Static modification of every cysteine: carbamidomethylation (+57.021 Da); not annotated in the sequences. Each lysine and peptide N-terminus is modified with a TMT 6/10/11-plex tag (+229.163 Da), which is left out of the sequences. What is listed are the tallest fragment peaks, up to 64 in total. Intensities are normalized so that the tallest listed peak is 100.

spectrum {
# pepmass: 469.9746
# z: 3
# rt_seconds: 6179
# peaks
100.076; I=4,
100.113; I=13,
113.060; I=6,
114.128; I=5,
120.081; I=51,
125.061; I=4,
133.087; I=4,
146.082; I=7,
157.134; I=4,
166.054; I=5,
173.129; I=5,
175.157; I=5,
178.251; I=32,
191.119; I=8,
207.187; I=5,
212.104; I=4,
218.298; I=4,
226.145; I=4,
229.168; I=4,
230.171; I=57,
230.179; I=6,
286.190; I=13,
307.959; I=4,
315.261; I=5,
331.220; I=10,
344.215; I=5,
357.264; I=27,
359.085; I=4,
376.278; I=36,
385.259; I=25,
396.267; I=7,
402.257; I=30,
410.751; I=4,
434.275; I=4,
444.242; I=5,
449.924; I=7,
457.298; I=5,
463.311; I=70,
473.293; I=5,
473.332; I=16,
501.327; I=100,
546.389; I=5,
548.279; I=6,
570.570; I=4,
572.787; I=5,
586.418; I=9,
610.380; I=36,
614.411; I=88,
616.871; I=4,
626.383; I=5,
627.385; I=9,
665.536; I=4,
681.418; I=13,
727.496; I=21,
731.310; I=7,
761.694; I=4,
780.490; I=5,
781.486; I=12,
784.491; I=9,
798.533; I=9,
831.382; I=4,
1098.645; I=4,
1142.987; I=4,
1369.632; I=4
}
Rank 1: TAVILAFSK (confident)
Chemical formula: C61[13C]8H116N12[15N]2O16; Calculated monoisotopic mass: 1406.8903 Da; Precursor mass error: +8.3 ppm; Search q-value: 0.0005; Protein: [methyl-Co(III) glycine betaine-specific corrinoid protein]--tetrahydrofolate methyltransferase (mtgA, Q24SP6); Position in protein: 150-158; Species: Desulfitobacterium hafniense; Observed mass: 1406.902 Da; Residues the ladder does not order: none
Ion assignments:
- 120.081: immonium F
- 230.171: tag ion
- 331.220: b_1
- 376.278: y_1
- 402.257: b_2
- 463.311: y_2
- 473.332: a_3
- 501.327: b_3
- 586.418: a_4
- 610.380: y_3
- 614.411: b_4
- 681.418: y_4
- 727.496: b_5
- 798.533: b_6

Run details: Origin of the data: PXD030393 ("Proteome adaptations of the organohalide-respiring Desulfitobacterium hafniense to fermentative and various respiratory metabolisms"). The biological material was derived from Desulfitobacterium hafniense DCB-2. Experimental condition: strain: DCB-2; material: cells; extract: OFF-Gel peptide fraction; fraction: 12. Peptides were produced with trypsin as the protease. The measurements used Orbitrap Fusion Lumos as the mass spectrometer and HCD for fragmentation.